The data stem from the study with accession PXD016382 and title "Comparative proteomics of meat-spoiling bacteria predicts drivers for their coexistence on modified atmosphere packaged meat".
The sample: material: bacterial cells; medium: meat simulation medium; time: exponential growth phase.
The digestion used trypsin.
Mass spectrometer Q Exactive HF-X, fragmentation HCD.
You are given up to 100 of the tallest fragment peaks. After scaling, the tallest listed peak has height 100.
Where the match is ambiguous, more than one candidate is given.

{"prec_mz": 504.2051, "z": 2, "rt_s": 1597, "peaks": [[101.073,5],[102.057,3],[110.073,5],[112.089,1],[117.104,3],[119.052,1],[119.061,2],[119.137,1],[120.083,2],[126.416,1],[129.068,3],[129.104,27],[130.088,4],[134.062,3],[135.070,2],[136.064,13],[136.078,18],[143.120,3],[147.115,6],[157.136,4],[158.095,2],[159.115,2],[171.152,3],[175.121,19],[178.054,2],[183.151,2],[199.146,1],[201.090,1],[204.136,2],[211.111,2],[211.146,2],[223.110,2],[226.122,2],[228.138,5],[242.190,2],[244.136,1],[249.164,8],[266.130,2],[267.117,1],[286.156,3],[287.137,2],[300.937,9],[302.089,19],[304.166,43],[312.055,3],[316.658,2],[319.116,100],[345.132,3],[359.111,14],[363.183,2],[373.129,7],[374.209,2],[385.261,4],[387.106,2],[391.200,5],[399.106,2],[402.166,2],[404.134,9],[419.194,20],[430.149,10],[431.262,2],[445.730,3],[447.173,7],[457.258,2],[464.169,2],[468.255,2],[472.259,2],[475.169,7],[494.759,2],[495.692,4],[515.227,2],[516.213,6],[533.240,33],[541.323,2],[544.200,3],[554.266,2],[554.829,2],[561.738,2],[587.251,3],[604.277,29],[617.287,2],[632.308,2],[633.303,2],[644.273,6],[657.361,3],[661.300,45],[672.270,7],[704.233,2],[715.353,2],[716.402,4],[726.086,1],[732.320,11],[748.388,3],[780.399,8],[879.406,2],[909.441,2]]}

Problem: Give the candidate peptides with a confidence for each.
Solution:
1. (ac)-MDWNDER - firm

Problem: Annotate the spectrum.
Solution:
imm. E	102.057
imm. R-NH3	112.089
y(1)-NH3	158.095
y(1)	175.121
y(2)-H2O	286.156
y(2)-NH3	287.137
y(2)	304.166
y(3)-NH3	402.166
y(3)	419.194
a(3)	447.173
b(3)	475.169
parent-NH3^2	495.692
y(4)-H2O	515.227
y(4)-NH3	516.213
y(4)	533.240

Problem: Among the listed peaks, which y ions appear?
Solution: y1, y2, y3 and y4.

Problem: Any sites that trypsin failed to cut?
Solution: No site was missed.

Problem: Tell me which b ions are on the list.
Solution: b3.